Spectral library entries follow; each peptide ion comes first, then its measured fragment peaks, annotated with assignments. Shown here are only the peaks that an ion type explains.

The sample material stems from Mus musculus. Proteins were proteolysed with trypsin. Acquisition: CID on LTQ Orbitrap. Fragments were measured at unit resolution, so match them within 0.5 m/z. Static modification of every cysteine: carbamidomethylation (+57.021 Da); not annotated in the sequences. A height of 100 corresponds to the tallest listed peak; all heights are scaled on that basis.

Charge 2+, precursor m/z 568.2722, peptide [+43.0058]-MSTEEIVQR
262.1[2] = b2
303.3[6] = y2
402.3[8] = y3
492.2[4] = b4
515.2[5] = y4
559.1[100] = precursor-H2O++
644.4[10] = y5
734.0[12] = b6
833.2[16] = b7
Reliability: 85%